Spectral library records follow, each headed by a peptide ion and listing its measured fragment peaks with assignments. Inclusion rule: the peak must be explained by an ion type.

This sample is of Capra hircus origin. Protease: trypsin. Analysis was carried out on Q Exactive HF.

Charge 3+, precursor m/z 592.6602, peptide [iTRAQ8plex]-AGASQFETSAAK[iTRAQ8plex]
- 101.071 (21) [imm. Q]
- 102.055 (31) [imm. E]
- 305.209 (28) [tag ion]
- 376.245 (49) [b(1)]
- 433.266 (48) [b(2)]
- 451.314 (78) [y(1)]
- 476.307 (14) [a(3)]
- 504.303 (64) [b(3)]
- 522.353 (63) [y(2)]
- 573.327 (31) [b(4)-H2O]
- 680.422 (23) [y(4)]
- 691.398 (16) [a(5)]
- 701.384 (28) [b(5)-H2O]
- 719.394 (100) [b(5)]
- 781.472 (16) [y(5)]
- 838.470 (8) [a(6)]
- 866.459 (23) [b(6)]
- 995.507 (11) [b(7)]
Est. probability: 0.99

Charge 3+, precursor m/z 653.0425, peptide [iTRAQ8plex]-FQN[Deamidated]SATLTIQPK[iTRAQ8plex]
- 101.071 (20) [imm. Q]
- 242.150 (5) [internal IQ]
- 274.687 (24) [y(2) 2+]
- 305.208 (20) [tag ion]
- 424.281 (7) [a(1)]
- 451.315 (43) [y(1)]
- 452.275 (38) [b(1)]
- 548.366 (100) [y(2)]
- 552.344 (6) [a(2)]
- 580.335 (35) [b(2)]
- 658.412 (11) [y(3)-H2O]
- 659.400 (18) [y(3)-NH3]
- 695.362 (45) [b(3)]
- 764.376 (9) [b(4)-H2O]
- 782.392 (19) [b(4)]
- 835.418 (5) [b(5)-H2O]
- 853.430 (31) [b(5)]
- 936.468 (30) [b(6)-H2O]
- 954.478 (27) [b(6)]
- 1049.541 (6) [b(7)-H2O]
- 1150.599 (24) [b(8)-H2O]
- 1168.609 (5) [b(8)]
Est. probability: 0.99

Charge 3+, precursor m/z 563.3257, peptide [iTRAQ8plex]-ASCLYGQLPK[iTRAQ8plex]
- 101.071 (14) [imm. Q]
- 136.076 (100) [imm. Y]
- 186.087 (14) [internal GQ]
- 193.097 (3) [internal YG-CO]
- 221.092 (8) [internal YG]
- 274.687 (43) [y(2) 2+]
- 305.210 (12) [tag ion]
- 348.252 (3) [a(1)]
- 349.151 (5) [internal YGQ]
- 376.246 (28) [b(1)]
- 445.269 (6) [b(2)-H2O]
- 451.314 (48) [y(1)]
- 463.278 (14) [b(2)]
- 538.295 (6) [a(3)]
- 548.276 (9) [b(3)-H2O]
- 548.368 (83) [y(2)]
- 566.287 (53) [b(3)]
- 651.376 (21) [a(4)]
- 679.371 (74) [b(4)]
- 814.443 (8) [a(5)]
- 842.437 (15) [b(5)]
- 899.458 (16) [b(6)]
- 999.516 (7) [a(7)]
- 1027.512 (14) [b(7)]
Est. probability: 0.99